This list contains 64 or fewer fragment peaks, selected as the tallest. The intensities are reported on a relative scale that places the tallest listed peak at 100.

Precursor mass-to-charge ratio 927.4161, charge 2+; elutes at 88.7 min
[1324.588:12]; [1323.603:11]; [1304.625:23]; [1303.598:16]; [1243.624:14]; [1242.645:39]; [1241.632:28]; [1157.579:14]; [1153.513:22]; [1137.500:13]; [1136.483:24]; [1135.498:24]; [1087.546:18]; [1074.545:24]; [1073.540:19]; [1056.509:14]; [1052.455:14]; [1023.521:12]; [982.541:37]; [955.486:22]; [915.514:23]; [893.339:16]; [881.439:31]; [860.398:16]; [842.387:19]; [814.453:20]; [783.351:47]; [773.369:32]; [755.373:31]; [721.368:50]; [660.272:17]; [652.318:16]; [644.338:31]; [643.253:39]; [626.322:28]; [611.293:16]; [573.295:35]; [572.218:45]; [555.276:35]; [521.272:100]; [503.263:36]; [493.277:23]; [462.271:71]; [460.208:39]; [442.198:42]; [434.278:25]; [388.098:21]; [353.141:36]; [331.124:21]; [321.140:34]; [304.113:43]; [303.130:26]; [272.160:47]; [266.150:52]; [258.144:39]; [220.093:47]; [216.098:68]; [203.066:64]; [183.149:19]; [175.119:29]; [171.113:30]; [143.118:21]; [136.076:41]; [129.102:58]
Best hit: SGLSDLAESLTNDTETNS, 0.99
PTMs: none; Formula: C73H120N20O36; Calculated monoisotopic mass: 1852.8174 Da; Mass error: +0.1 ppm; Cleavages seen: 9 of 17; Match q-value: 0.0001; Species: Mus musculus
Ion assignments:
[1324.588:12] "unknown"; [1323.603:11] "unknown"; [1304.625:23] "unknown"; [1303.598:16] "b13"; [1243.624:14] "unknown"; [1242.645:39] "unknown"; [1241.632:28] "unknown"; [1157.579:14] "unknown"; [1153.513:22] "unknown"; [1137.500:13] "unknown"; [1136.483:24] "unknown"; [1135.498:24] "unknown"; [1087.546:18] "unknown"; [1074.545:24] "b11"; [1073.540:19] "unknown"; [1056.509:14] "b11-H2O"; [1052.455:14] "unknown"; [1023.521:12] "unknown"; [982.541:37] "unknown"; [955.486:22] "b10-H2O"; [915.514:23] "unknown"; [893.339:16] "unknown"; [881.439:31] "unknown"; [860.398:16] "b9"; [842.387:19] "b9-H2O"; [814.453:20] "unknown"; [783.351:47] "unknown"; [773.369:32] "b8"; [755.373:31] "unknown"; [721.368:50] "unknown"; [660.272:17] "unknown"; [652.318:16] "unknown"; [644.338:31] "unknown"; [643.253:39] "unknown"; [626.322:28] "b7-H2O"; [611.293:16] "unknown"; [573.295:35] "b6"; [572.218:45] "unknown"; [555.276:35] "b6-H2O"; [521.272:100] "unknown"; [503.263:36] "unknown"; [493.277:23] "unknown"; [462.271:71] "unknown"; [460.208:39] "b5"; [442.198:42] "b5-H2O"; [434.278:25] "unknown"; [388.098:21] "unknown"; [353.141:36] "unknown"; [331.124:21] "int TND"; [321.140:34] "y3"; [304.113:43] "y3-NH3"; [303.130:26] "y3-H2O"; [272.160:47] "unknown"; [266.150:52] "unknown"; [258.144:39] "b3"; [220.093:47] "y2"; [216.098:68] "unknown"; [203.066:64] "y2-NH3"; [183.149:19] "unknown"; [175.119:29] "unknown"; [171.113:30] "unknown"; [143.118:21] "unknown"; [136.076:41] "unknown"; [129.102:58] "unknown"

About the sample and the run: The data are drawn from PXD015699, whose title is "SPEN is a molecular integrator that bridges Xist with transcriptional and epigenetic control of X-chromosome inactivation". Sample: Mus musculus. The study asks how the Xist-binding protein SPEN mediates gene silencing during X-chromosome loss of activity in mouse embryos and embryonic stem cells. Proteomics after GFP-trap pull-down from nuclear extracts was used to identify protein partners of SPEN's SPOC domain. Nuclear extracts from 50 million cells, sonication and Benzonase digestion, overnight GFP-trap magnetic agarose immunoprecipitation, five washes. Sample details: material: nuclear extract; extract: GFP-trap immunoprecipitate. The proteins were cleaved with trypsin. Instrument = Q Exactive HF-X; fragmentation = HCD.